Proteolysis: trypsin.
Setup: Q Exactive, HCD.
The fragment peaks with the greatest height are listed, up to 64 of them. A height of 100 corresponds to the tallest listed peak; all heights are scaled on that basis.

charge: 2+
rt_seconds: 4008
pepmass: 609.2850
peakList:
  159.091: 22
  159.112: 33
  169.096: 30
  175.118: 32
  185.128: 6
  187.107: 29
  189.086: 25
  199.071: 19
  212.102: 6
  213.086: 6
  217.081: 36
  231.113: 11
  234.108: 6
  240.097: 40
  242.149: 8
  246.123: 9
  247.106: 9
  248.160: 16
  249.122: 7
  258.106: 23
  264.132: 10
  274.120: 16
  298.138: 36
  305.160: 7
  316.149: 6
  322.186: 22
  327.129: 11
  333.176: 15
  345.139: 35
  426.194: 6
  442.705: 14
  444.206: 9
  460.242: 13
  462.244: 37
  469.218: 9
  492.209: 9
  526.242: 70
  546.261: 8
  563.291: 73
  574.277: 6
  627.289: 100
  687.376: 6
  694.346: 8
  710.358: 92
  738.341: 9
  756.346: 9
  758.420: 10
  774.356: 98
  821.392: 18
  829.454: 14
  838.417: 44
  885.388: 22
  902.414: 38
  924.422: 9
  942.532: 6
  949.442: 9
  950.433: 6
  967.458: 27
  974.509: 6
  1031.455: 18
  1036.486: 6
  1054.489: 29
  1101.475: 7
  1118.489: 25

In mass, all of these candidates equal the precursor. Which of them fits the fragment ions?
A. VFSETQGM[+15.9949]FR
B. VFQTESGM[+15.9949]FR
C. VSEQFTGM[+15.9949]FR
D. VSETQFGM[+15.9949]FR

Candidate C. Ion types: b and y; matched: 6 for A, 5 for B, 12 for C and 9 for D.

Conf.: high
Fragment ions:
175.12 y1 +R
322.19 y2 +F
469.22 y3 +M[+15.9949]
526.24 y4 +G
627.29 y5 +T
774.36 y6 +F
902.41 y7 +Q
1031.46 y8 +E
1118.49 y9 +S
187.11 b2 +VS
316.15 b3 +E
444.21 b4 +Q
305.16 y2-NH3
462.24 y4-CH4SO
563.29 y5-CH4SO
710.36 y6-CH4SO
756.35 y6-H2O
838.42 y7-CH4SO
885.39 y7-NH3
442.71 y7-H2O++
967.46 y8-CH4SO
1054.49 y9-CH4SO
169.10 b2-H2O
298.14 b3-H2O
426.19 b4-H2O
159.11 a2
189.09 internal SE-CO
199.07 internal SE-H2O
217.08 internal SE
231.11 internal FT-H2O
240.10 internal EQ-H2O
249.12 internal FT
258.11 internal EQ
327.13 internal SEQ-H2O
345.14 internal SEQ
492.21 internal SEQF